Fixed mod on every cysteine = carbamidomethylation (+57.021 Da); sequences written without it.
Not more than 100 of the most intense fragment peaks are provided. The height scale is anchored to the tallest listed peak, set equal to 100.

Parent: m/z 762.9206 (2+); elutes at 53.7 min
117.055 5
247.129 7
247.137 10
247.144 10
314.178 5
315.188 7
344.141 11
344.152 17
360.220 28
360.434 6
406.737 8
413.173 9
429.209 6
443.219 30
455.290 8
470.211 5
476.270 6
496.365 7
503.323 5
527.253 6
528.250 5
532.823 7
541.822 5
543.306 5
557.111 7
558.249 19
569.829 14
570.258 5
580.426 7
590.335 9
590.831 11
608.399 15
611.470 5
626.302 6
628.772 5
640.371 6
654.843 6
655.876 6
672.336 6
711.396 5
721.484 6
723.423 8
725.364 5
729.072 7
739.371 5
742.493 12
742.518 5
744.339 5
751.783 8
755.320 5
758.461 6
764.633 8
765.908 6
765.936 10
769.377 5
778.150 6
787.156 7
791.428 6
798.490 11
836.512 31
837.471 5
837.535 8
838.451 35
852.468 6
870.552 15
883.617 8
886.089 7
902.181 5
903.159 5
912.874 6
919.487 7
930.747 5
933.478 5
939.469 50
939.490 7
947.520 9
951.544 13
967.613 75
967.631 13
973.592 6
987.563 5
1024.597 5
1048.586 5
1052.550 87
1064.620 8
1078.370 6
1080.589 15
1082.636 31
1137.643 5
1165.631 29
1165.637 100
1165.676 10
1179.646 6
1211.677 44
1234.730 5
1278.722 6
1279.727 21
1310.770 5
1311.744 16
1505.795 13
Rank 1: DVVEDPQRLLLDI
Match confidence: secure
Next best: nothing close
Chemical formula: C67H113N17O23 | Theoretical neutral mass: 1523.8195 Da | Precursor error: +4.7 ppm | Matched intensity: 43% | Bond coverage: 10 of 12
Fragment annotation: 247.13 is y(2); 314.18 is b(3); 344.15 is internal VED; 360.22 is y(3); 443.22 is b(4); 455.29 is y(4)-H2O; 496.37 is internal RLLL; 532.82 is y(9)-H2O 2+; 541.82 is y(9) 2+; 558.25 is b(5); 608.40 is internal PQRLL; 655.88 is y(11) 2+; 721.48 is internal PQRLLL; 742.49 is y(6); 870.55 is y(7); 939.47 is b(8); 967.61 is y(8); 1052.55 is b(9); 1064.62 is y(9)-H2O; 1082.64 is y(9); 1137.64 is a(10); 1165.63 is b(10); 1211.68 is y(10); 1278.72 is b(11)

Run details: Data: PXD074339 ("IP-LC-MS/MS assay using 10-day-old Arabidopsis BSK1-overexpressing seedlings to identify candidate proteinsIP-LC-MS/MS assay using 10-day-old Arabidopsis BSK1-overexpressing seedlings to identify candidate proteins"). The sample was sourced from Arabidopsis thaliana. Conditions of this sample: material: seedlings; time: 10 days; extract: anti-GFP immunoprecipitation. Protease for the digest: trypsin. Instrument: timsTOF Pro (fragmentation by CID).